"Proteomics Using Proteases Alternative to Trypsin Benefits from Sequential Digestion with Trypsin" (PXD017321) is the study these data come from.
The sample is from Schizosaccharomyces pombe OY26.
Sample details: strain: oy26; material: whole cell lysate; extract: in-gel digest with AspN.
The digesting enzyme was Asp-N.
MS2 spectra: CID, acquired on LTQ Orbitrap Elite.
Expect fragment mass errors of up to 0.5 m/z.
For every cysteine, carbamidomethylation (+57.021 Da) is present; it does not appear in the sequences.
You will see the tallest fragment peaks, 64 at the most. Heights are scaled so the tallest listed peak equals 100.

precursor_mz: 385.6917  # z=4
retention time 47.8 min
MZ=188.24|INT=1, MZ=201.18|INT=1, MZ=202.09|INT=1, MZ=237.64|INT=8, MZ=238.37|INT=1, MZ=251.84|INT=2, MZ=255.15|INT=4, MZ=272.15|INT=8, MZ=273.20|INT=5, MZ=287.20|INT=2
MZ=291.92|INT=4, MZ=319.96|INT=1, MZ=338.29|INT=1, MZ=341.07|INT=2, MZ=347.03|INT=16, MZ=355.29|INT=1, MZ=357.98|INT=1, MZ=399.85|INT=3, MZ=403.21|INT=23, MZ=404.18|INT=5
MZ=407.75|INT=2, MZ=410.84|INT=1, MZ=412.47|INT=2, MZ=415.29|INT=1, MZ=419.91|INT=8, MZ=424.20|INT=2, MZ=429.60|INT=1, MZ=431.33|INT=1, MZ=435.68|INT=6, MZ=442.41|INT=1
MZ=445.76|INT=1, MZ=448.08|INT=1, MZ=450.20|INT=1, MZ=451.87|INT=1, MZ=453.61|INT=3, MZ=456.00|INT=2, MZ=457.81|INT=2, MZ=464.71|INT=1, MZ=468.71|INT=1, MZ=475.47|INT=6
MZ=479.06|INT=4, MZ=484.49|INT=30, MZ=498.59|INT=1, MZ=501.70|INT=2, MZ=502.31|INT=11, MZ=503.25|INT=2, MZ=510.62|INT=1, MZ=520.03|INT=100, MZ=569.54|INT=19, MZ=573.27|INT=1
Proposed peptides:
  DRMVAEAEKYKAE	firm, 99%
Theoretical neutral mass: 1538.7399 Da
Precursor mass error: -1.4 ppm
Organism: Schizosaccharomyces pombe
Observed mass: 1538.738 Da
Stretches of unproven order: D1-R2, A7-E13
Fragment ions: 520.03: y9 2+, 484.49: y8 2+, 403.21: b3, 569.54: y10 2+, 347.03: y3 or y9 3+, 502.31: b4, 419.91: y7 2+, 272.15: b2, 404.18: b3 M+1, 255.15: b2-NH3, 503.25: b4 M+1, 287.20: b5 2+